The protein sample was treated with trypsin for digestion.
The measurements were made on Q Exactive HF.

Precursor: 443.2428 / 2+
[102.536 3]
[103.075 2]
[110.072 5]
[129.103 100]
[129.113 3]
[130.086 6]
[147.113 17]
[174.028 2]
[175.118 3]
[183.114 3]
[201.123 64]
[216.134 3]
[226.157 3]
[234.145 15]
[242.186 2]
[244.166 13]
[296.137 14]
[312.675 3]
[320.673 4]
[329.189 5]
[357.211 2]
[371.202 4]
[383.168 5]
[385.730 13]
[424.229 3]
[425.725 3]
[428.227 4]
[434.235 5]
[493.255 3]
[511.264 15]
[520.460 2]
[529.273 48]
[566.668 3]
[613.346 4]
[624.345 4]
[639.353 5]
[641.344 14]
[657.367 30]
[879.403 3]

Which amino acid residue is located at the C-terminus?
Lysine (K)

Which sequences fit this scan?
1. DLKTGHSK - 99%

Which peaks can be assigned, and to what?
y(1)-H2O at 129.103 | a(2) at 201.123 | y(5) at 529.273 | y(6) at 657.367 | y(1) at 147.113 | y(2) at 234.145 | y(5)-H2O at 511.264 | internal TGH at 296.137 | y(7)²⁺ at 385.730 | y(1)-NH3 at 130.086 | immonium H at 110.072 | precursor-H2O²⁺ at 434.235 | y(6)²⁺ at 329.189 | internal TGHS at 383.168 | y(6)-H2O at 639.353 | y(4) at 428.227 | y(3) at 371.202 | y(6)-NH3²⁺ at 320.673 | internal KTGH at 424.229 | y(2)-H2O at 216.134 | internal LK at 242.186 | b(3) at 357.211

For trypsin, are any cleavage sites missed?
The enzyme failed to cut after K3, giving a count of 1.

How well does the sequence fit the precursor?
The calculated value is m/z 443.2431, and the resulting error is -0.6 ppm.

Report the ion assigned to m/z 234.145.
The m/z 234.145 peak is y(2), meaning the last 2 residues (SK), charge 1+.